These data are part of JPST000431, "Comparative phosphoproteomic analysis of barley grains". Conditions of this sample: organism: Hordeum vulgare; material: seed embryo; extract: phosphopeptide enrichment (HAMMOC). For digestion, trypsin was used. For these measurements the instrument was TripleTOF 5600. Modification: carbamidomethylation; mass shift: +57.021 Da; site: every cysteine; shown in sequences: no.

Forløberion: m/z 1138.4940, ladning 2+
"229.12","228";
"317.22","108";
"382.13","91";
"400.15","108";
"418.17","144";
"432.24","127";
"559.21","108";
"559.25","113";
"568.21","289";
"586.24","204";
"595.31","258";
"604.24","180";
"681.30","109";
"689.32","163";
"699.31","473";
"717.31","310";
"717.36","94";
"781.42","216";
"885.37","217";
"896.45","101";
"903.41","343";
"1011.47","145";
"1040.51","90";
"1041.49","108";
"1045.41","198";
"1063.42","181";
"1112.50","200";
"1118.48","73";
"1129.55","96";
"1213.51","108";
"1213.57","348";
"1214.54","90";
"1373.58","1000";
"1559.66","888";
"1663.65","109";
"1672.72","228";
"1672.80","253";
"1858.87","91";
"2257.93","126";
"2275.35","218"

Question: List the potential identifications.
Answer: SADGSWLWCTTDDSVYDAVK
Match confidence: firm

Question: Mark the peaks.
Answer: y3 +AVK (317.22); y4 +D (432.24); y5 +Y (595.31); y7 +SV (781.42); y8 +D (896.45); y9 +D (1011.47); y10 +T (1112.50); y11 +T (1213.57); y12 +C (1373.58); y13 +W (1559.66); y14 +L (1672.72); y15 +W (1858.87); b6 (604.24); b7 +L (717.31); b8 +W (903.41); b9 +C (1063.42); b5-H2O (400.15); b7-H2O (699.31); b8-H2O (885.37); b9-H2O (1045.41); b15-H2O (1663.65)